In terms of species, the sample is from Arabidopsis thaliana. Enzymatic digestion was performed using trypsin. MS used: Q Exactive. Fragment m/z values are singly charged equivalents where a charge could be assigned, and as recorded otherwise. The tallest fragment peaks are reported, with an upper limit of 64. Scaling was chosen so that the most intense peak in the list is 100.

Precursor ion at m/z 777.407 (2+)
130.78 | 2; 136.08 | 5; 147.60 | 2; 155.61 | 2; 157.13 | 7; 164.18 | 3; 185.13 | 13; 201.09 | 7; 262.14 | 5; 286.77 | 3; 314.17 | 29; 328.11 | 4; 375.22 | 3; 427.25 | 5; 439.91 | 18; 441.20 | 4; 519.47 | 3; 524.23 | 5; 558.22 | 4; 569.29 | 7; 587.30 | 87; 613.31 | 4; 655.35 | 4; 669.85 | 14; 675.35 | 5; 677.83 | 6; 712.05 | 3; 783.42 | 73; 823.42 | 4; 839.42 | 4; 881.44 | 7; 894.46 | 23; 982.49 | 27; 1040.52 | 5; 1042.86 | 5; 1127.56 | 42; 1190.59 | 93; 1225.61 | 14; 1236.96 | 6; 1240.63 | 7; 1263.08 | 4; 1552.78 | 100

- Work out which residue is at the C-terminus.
  Lysine, written K.

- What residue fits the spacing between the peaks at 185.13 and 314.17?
  Subtraction gives 129.04, which matches the residue mass of glutamate (E) (129.04).

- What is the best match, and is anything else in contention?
  ALELSEQPVPDDLK (98%)

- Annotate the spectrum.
  157.13 a2 | 185.13 b2 | 314.17 b3 | 328.11 int(PDD) | 375.22 y3 | 427.25 b4 | 441.20 int(PDDL) | 524.23 int(PVPDD) | 569.29 y5-H2O | 587.30 y5 | 783.42 y7 | 894.46 y8-NH3 | 1040.52 y9 | 1127.56 y10 | 1240.63 y11

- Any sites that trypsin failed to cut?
  No missed cleavages.

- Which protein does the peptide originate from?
  DEAD-box ATP-dependent RNA helicase 42 (RH42, Q8H0U8), residues 894 to 907; the same sequence is also encoded elsewhere (other genes: 2).

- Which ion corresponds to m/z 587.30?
  m/z 587.30 is identified as y5, representing the last 5 residues (PDDLK), charge 1+.